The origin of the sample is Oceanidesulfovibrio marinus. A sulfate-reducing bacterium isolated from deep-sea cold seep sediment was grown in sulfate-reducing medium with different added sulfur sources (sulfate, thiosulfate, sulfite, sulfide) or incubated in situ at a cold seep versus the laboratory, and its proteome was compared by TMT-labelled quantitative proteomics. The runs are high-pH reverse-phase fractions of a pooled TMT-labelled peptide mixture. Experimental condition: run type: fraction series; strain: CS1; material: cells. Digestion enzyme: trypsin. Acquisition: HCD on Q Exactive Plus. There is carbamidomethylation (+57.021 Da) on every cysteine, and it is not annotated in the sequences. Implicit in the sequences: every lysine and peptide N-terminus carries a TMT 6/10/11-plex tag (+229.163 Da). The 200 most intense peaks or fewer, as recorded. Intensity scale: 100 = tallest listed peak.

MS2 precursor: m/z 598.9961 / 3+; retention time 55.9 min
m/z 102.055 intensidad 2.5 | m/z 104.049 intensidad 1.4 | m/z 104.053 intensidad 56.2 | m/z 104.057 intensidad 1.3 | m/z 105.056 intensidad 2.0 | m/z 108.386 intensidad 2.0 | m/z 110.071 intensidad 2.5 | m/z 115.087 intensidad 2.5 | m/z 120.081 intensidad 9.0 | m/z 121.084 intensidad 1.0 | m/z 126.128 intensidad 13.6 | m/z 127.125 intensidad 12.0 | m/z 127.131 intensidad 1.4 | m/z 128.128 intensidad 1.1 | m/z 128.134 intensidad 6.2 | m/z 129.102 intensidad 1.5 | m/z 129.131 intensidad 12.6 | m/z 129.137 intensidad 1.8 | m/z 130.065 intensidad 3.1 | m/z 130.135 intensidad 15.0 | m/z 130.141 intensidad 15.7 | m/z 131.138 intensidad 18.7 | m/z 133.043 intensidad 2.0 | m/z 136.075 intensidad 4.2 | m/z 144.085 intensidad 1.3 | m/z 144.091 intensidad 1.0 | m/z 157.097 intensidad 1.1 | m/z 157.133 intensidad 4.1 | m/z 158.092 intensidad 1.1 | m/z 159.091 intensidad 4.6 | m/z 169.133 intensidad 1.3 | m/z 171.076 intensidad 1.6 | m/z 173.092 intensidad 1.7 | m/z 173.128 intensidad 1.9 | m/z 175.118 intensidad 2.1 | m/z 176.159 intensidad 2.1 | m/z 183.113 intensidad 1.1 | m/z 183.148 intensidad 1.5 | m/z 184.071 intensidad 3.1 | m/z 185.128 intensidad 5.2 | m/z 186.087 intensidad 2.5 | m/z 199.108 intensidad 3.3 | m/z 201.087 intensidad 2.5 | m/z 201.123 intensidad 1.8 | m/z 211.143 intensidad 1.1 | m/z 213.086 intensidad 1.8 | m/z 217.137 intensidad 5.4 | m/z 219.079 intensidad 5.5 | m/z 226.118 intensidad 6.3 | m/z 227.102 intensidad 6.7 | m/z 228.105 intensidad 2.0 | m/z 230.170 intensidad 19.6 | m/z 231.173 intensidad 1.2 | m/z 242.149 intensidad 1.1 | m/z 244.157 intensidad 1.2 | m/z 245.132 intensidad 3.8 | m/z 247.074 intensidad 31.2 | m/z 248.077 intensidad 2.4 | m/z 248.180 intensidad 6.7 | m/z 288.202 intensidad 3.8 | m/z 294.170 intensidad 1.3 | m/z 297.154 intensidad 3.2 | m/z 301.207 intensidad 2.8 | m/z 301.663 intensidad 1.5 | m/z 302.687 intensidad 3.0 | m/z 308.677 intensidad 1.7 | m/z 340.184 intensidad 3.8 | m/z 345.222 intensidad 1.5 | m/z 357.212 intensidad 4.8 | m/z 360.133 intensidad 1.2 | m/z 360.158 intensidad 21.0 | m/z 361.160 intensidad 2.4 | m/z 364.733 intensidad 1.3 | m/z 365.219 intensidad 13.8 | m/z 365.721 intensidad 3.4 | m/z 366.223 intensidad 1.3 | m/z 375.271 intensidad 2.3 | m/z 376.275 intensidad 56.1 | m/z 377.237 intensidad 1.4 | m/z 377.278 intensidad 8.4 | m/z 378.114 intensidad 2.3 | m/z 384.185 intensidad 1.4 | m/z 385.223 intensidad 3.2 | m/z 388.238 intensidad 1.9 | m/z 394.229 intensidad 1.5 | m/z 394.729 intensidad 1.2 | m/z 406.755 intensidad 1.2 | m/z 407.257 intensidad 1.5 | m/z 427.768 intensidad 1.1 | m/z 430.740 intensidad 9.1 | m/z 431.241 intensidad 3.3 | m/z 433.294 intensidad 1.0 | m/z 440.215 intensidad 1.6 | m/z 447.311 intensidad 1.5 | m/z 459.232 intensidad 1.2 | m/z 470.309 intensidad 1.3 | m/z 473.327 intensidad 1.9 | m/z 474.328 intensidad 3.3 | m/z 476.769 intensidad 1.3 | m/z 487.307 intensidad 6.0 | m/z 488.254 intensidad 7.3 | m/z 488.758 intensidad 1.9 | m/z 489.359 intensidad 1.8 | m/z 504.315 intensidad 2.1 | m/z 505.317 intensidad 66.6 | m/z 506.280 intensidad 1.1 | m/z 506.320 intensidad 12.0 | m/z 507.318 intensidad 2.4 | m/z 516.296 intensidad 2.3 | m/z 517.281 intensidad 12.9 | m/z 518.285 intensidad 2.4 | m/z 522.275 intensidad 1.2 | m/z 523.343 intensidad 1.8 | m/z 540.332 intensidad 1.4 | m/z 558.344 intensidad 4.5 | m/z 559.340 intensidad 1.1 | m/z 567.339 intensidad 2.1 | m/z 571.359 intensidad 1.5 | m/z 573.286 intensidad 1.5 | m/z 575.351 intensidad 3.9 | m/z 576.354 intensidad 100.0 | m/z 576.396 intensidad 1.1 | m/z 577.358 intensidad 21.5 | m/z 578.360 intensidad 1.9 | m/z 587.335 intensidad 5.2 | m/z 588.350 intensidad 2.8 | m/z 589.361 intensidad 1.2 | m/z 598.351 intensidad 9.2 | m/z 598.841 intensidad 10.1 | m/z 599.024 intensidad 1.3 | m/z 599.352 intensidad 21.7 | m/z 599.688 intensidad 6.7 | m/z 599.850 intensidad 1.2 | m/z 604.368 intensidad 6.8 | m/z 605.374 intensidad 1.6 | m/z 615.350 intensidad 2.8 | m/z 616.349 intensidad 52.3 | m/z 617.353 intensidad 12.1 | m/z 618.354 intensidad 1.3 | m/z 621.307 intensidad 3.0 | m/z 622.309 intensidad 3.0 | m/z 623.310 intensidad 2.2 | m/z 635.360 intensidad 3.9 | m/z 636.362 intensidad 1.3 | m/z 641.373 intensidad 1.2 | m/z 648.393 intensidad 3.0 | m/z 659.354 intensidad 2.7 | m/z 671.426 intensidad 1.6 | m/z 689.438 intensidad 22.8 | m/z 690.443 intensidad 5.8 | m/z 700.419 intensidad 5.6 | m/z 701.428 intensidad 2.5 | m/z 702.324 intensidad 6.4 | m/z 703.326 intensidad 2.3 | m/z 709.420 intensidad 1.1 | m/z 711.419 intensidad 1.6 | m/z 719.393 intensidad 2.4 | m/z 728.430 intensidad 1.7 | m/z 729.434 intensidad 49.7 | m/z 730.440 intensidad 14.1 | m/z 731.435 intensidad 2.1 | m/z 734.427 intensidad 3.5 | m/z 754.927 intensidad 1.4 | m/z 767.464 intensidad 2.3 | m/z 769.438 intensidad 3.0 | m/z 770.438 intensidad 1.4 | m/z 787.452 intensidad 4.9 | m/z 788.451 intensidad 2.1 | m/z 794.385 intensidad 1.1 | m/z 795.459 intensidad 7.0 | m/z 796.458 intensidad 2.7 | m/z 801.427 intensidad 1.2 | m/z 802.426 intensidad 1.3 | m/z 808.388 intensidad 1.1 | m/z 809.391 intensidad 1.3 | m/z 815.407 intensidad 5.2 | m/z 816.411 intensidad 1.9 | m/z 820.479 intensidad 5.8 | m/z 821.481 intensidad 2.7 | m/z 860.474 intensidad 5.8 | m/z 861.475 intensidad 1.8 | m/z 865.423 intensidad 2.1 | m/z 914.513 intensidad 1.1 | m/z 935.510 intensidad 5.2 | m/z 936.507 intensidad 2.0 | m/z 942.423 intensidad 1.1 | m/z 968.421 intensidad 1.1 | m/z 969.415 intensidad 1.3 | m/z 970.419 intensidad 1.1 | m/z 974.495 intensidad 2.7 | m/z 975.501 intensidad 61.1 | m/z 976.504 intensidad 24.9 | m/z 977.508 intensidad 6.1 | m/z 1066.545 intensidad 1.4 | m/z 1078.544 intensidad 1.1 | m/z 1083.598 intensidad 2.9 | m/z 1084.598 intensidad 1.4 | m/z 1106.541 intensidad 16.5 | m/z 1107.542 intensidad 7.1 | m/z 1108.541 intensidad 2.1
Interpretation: ASEVLMDMLAEK (confident, 99%)
Modified residues: only the fixed ones
Elemental formula: C72[13C]8H137N15[15N]2O24S2
Precursor error: -0.5 ppm
Bonds covered: 11 of 11
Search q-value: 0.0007
Identified fragments: 576.354 [y3] | 505.317 [y2] | 975.501 [b7] | 104.053 [immonium M] | 376.275 [y1] | 616.349 [b4] | 729.434 [b5] | 247.074 [internal-MD] | 976.504 [b7+i] | 689.438 [y4] | 577.358 [y3+i] | 360.158 [internal-LMD] | 230.170 [whole tag] | 131.138 [reporter] | 1106.541 [b8] | 130.141 [reporter] | 130.135 [reporter] | 730.440 [b5+i] | 126.128 [reporter] | 517.281 [b3] | 129.131 [reporter] | 617.353 [b4+i] | 506.320 [y2+i] | 127.125 [reporter] | 377.278 [y1+i] | 1107.542 [b8+i] | 128.134 [reporter] | 977.508 [b7+2i] | 487.307 [y2-H2O] | 860.474 [b6] | 820.479 [y5] | 690.443 [y4+i] | 219.079 [internal-MD-CO] | 217.137 [internal-LM-CO] | 935.510 [y6] | 185.128 [internal-LA] | 558.344 [y3-H2O] | 157.133 [internal-LA-CO] | 245.132 [internal-LM] | 301.207 [b1] | 821.481 [y5+i] | 201.087 [internal-AE] | 102.055 [immonium E] | 248.077 [internal-MD+i] | 361.160 [internal-LMD+i] | 518.285 [b3+i] | 378.114 [internal-MDM] | 1108.541 [b8+2i] | 105.056 [immonium M+i] | 936.507 [y6+i] | 388.238 [b2] | 578.360 [y3+2i] | 129.137 [reporter] | 861.475 [b6+i] | 173.092 [internal-AE-CO] | 671.426 [y4-H2O] | 711.419 [b5-H2O] | 345.222 [y4^2] | 127.131 [reporter] | 1066.545 [y7] | 618.354 [b4+2i] | 244.157 [y2-H2O^2] | 231.173 [whole tag+i] | 1078.544 [a8] | 128.128 [reporter]